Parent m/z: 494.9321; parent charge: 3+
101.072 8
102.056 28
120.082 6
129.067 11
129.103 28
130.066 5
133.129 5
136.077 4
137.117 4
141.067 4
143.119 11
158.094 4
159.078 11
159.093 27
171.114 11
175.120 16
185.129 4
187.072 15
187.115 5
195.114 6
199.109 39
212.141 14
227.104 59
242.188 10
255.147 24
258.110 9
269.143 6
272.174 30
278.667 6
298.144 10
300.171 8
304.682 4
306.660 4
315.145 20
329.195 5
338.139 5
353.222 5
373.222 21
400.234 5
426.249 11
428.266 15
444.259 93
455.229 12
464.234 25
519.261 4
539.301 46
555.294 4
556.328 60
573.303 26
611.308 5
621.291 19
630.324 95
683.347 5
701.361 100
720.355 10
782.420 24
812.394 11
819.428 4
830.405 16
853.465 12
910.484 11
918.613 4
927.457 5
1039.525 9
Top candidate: KLWQPEAGEATPR 99%
PTMs: none | Elemental formula: C66H103N19O20 | Precursor mass error: +7.9 ppm | Bond coverage: 11 of 12 | Protein match: PML-RARA-regulated adapter molecule 1 (PRAM1, Q96QH2) | Organism: Homo sapiens | Measured neutral mass: 1481.774 Da
Identified fragments: y1 175.12, y2 272.17, y3 373.22, y3 2+ 187.12, y4 444.26, y5 573.30, y6 630.32, y7 701.36, y8 830.41, y9 927.46, y9 2+ 464.23, b2 242.19, b3 428.27, b4 556.33, b4 2+ 278.67, b6 782.42, b7 853.47, b8 910.48, b9 1039.53, y1-NH3 158.09, y2-NH3 255.15, y4-H2O 426.25, y5-H2O 555.29, y6-H2O 2+ 306.66, y7-H2O 683.35, y8-H2O 812.39, y9-H2O 2+ 455.23, y10-H2O 2+ 519.26, b4-NH3 539.30, int AG 129.07, int GE-CO 159.08, int TP-CO 171.11, int GE 187.07, int TP 199.11, int PE 227.10, int EAG 258.11, int PEA 298.14, int LW 300.17, int WQ 315.15, immonium Q 101.07, immonium E 102.06, immonium W 159.09

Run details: The analysed material came from Homo sapiens. Sample details: extract: whole proteome; method: triplex SILAC (light/medium/heavy), basic reversed-phase fractionation, Q Exactive; silac mix: light DMSO, medium lenalidomide 1 uM, heavy lenalidomide 10 uM; fraction: 21. The sample was digested using trypsin. Ion dissociation was performed by HCD.